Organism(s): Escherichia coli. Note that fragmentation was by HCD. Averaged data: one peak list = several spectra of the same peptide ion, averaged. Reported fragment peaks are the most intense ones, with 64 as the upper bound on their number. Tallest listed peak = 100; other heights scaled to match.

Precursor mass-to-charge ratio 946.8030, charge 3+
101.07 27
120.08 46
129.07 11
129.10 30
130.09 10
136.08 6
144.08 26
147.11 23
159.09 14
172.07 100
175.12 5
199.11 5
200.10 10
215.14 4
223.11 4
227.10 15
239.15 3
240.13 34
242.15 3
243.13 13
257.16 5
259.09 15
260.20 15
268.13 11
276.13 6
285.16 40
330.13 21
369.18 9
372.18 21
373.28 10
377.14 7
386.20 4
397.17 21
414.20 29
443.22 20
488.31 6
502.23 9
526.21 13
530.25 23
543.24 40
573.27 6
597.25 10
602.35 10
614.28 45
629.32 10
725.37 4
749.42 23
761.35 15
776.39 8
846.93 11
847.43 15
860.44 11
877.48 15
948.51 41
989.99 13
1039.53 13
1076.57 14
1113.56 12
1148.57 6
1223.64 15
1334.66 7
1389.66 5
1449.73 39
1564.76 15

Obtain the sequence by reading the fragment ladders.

A precursor at m/z 946.8030 with charge 3+ means a neutral mass of 2837.387 Da.

y series, read from the C-terminus, starting from water plus a proton (19.018):
y1 147.11: +128.09 = K
y2 260.20: +113.09 = L/I
y3 373.28: +113.08 = L/I
y4 488.31: +115.03 = D
y5 602.35: +114.04 = N
y6 749.42: +147.07 = F
y7 877.48: +128.06 = Q
y8 948.51: +71.03 = A
y9 1076.57: +128.06 = Q
y10 1223.64: +147.07 = F
y12 1449.73: +226.09 = a gap that may be E + P (this step gives no order)
y13 1564.76: +115.03 = D
Interval from the last y ion to the full peptide (MH+): 1273.63 = a gap (residues unknown)

From the N-terminus, the b series, with one proton (1.007) as its origin:
b? 172.07: +171.06 = a gap that may be G + N (this step gives no order)
b? 285.16: +113.09 = L/I
b? 414.20: +129.04 = E
b? 543.24: +129.04 = E
b? 614.28: +71.04 = A
b? 761.35: +147.07 = F
b? 1389.66: +628.31 = a gap (residues unknown)

b 761.35 plus y 1564.76 differs from the neutral mass plus two protons by 513.29 = a gap (residues unknown)

What the steps support is [gap 171.06]LEEAF[gap 513.29]D[gap 226.09]FQAQFNDLLK; they leave the rest open. L is written for L/I.

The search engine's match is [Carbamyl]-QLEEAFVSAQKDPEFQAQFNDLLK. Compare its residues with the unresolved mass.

[Carbamyl]-Q weighs 171.064, for the gap of 171.06.
VSAQK weighs 513.291, for the gap of 513.29.
PE weighs 226.095, for the gap of 226.09.
Whole peptide: calculated 2837.387 Da, measured 2837.387.

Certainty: confident, 99%
Assignments: 101.07 is imm. Q | 120.08 is imm. F | 129.10 is y1-H2O | 130.09 is y1-NH3 | 144.08 is a1 | 147.11 is y1 | 172.07 is b1 | 199.11 is int(PE-CO) | 200.10 is int(AQ) | 215.14 is int(LE-CO) | 227.10 is int(PE) | 243.13 is int(LE) | 257.16 is a2 | 259.09 is int(EE) | 260.20 is y2 | 268.13 is b2-NH3 | 276.13 is int(FQ) | 285.16 is b2 | 330.13 is int(EEA) | 372.18 is int(LEE) | 373.28 is y3 | 377.14 is int(FND) | 386.20 is a3 | 397.17 is b3-NH3 | 414.20 is b3 | 443.22 is int(LEEA) | 488.31 is y4 | 502.23 is int(PEFQ) | 526.21 is b4-NH3 | 543.24 is b4 | 573.27 is int(PEFQA) | 597.25 is b5-NH3 | 602.35 is y5 | 614.28 is b5 | 725.37 is y12++ | 749.42 is y6 | 761.35 is b6 | 846.93 is y14++ | 847.43 is y14++ iso1 | 877.48 is y7 | 948.51 is y8 | 989.99 is y17++ | 1039.53 is y18++ | 1076.57 is y9 | 1148.57 is y20++ | 1223.64 is y10 | 1334.66 is y11-H2O | 1389.66 is b12 | 1449.73 is y12 | 1564.76 is y13